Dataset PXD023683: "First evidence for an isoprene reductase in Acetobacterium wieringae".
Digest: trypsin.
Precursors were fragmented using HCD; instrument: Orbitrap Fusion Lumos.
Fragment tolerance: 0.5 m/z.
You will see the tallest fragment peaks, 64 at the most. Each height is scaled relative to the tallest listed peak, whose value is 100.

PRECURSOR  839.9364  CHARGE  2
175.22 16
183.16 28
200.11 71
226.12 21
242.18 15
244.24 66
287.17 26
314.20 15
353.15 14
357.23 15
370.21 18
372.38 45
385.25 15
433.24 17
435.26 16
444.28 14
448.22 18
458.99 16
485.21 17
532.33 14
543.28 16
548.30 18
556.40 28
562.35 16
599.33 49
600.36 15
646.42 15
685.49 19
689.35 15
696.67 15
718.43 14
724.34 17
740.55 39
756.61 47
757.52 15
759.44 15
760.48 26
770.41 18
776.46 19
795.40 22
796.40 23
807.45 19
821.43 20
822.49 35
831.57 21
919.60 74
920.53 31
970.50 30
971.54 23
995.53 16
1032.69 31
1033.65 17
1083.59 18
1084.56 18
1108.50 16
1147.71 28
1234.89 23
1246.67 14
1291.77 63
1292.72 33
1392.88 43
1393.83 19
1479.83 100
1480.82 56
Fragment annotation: y2+ (244.24); y3+ (372.38); y5+ (556.40); y6+ (685.49); y7+ (756.61); y8+ (919.60); y9+ (1032.69); y10+ (1147.71); y12+ (1291.77); y12++ (646.42); y13+ (1392.88); y14+ (1479.83); y14++ (740.55); b2+ (200.11); b3+ (287.17); b6+ (532.33); b8+ (760.48); b14++ (718.43); b2-NH3+ (183.16); b4-H2O+ (370.21); y7+ 13C (757.52); y8+ 13C (920.53); y9+ 13C (1033.65); y12+ 13C (1292.72); y13+ 13C (1393.83); y14+ 13C (1480.82)
Top hit: AQSTGSDLYAEALKPK (near certain, 99%)
PTMs: none
Chemical formula: C73H119N19O26
Calculated monoisotopic mass: 1677.8574 Da
Precursor mass error: +0.5 ppm
Bond coverage: 11 of 15
Observed mass: 1677.858 Da
Residues the ladder does not order: A1-Q2, G5-S6, A12-L13, P15-K16